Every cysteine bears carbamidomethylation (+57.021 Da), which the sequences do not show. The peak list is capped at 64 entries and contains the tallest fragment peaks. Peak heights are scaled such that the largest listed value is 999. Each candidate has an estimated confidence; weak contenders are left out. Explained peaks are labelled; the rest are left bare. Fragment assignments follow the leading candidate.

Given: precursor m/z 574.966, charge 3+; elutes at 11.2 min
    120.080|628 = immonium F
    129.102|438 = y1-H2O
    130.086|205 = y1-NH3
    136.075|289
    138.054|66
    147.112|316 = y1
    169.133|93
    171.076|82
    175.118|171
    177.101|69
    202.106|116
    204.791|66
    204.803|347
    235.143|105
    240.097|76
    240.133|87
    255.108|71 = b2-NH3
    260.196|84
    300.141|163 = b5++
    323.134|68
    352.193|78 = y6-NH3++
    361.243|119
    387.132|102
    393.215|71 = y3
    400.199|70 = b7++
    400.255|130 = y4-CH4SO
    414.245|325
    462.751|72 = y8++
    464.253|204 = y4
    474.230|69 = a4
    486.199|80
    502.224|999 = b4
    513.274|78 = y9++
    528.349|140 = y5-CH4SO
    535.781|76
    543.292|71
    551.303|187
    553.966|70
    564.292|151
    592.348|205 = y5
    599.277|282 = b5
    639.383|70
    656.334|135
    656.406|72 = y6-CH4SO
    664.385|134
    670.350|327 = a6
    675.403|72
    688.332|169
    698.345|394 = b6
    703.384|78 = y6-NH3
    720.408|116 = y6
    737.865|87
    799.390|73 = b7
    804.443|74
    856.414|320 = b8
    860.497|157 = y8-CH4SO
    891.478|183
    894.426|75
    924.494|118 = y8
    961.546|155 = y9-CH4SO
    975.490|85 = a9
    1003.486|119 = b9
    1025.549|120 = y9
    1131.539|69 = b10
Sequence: DRTEPVTGFQKAM[+15.9949]VK, high
Modifications: oxidation on M13
Elemental formula: C74H123N21O24S
Theoretical neutral mass: 1721.8771 Da
Intensity explained: 62%
Bond coverage: 10 of 14
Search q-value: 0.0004
Organism: Mus musculus
Neutral mass: 1721.876 Da
Residues whose order the peaks leave open: D1-E4, M13-V14

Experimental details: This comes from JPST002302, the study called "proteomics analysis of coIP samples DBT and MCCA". This sample is of Mus musculus origin. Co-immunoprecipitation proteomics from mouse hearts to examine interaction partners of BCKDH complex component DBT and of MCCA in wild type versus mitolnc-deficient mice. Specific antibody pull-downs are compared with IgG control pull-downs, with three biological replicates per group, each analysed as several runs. Sample details: genotype: wild type; treatment: anti-DBT antibody pull-down. For digestion, trypsin was used. Acquired on Q Exactive with HCD.